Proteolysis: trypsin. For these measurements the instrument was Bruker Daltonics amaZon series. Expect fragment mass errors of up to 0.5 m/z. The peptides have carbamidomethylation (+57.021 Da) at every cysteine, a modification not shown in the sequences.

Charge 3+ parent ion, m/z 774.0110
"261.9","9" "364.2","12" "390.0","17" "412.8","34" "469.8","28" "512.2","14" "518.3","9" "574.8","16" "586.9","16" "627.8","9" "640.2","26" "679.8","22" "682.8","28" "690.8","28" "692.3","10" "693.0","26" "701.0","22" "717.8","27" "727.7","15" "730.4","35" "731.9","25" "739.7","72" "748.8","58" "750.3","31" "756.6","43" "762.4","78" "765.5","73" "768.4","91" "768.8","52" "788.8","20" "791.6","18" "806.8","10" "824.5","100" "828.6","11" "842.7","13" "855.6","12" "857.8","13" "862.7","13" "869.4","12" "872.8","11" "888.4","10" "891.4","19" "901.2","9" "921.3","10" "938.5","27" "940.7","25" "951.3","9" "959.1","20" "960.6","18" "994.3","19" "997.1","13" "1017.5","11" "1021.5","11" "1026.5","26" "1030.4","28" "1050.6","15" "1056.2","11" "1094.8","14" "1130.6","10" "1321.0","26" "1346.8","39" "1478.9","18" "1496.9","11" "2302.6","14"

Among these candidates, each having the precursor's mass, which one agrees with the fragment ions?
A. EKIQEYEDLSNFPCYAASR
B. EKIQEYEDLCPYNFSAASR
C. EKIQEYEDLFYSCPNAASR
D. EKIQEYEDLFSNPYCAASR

(D)
Matches (b and y ions) = 16 for A, 10 for B, 11 for C and 18 for D.

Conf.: 0.99
Labelled peaks:
y7: 824.5
prec-H2O+++: 768.4
y13++: 765.5
b12-H2O++: 739.7
b12++: 748.8
y7++: 412.8
b17++: 1030.4
y8++: 469.8
b11-H2O++: 682.8
y8: 938.5
y12++: 701.0
b13-H2O++ or b13-NH3++: 788.8
b15++: 959.1
b16++: 994.3
b6: 791.6
y10++: 586.9
b9++: 574.8
y6++: 364.2
b12: 1496.9
b8-H2O: 1017.5
b9-H2O: 1130.6
y8-NH3: 921.3
b8++: 518.3
y2: 261.9